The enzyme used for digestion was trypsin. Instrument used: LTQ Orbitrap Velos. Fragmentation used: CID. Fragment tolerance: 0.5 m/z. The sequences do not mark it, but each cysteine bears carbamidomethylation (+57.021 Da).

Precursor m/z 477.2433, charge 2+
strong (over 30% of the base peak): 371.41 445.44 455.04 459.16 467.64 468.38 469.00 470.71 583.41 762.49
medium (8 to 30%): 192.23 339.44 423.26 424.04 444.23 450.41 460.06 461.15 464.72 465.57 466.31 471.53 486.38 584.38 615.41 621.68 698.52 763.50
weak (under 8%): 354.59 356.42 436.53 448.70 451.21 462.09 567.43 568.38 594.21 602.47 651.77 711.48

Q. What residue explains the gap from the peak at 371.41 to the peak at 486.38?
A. It works out to 114.97, which fits aspartate (D) (residue mass 115.03).

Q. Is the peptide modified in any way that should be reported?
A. Yes, it has a heavy SILAC label on K2, oxidation on M6 and a heavy SILAC label on K8.

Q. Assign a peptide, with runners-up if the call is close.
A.
* GK(+6.02)FEDM(+15.99)AK(+6.02) (99%)

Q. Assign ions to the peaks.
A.
371.41	y3 +M(+15.99)AK(+6.02)
486.38	y4 +D
615.41	y5 +E
762.49	y6 +F
192.23	b2 +GK(+6.02)
339.44	b3 +F
583.41	b5 +ED
450.41	b4-18
584.38	b5 13C
763.50	y6 13C

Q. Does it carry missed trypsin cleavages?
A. No missed cleavages.

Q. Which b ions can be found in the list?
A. b2, b3 and b5.

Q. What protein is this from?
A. High mobility group protein B1 (HMGB1, P09429), residues 58 to 65 (not unique: other genes encoding it, 2).